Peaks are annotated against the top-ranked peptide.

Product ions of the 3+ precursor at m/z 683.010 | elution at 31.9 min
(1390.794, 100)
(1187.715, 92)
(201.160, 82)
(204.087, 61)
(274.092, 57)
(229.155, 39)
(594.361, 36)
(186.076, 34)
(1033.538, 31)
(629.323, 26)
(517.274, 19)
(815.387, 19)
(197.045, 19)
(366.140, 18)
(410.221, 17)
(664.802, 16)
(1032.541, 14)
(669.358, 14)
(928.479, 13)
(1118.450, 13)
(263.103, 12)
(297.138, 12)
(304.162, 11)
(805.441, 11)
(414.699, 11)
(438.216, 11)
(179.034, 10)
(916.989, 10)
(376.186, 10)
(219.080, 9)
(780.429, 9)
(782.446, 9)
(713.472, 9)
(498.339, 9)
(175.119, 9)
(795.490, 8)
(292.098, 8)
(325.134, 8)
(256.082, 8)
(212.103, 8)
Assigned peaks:
| m/z | ion |
|---|---|
| 175.12 | y1+ |
| 498.34 | y4+ |
| 713.47 | y6+ |
| 263.10 | b2+ |
| 376.19 | b3+ |
| 186.08 | HexNAc-H2O oxonium |
| 204.09 | HexNAc oxonium |
| 274.09 | NeuAc-H2O oxonium |
| 366.14 | HexHexNAc oxonium |
| 594.36 | Y0++ |
| 1187.72 | Y0+ |
| 1390.79 | Y1+ |
Suggested sequence: DFIVS(O-HexNAc2Hex1NeuAc1)KPILR
Assignment confidence: 90%
Modifications: O-linked sugar of composition HexNAc2Hex1NeuAc1 on S5 | Molecular formula: C89H147N17O37 | Calculated mass: 2046.0144 Da

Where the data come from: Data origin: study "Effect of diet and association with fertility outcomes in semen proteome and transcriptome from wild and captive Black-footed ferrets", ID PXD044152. This one is from Mustela nigripes. The sample: material: semen (pooled by diet group); method: C18 nanoLC 60 min, Orbitrap Exploris 480, data-dependent acquisition. Protease: trypsin.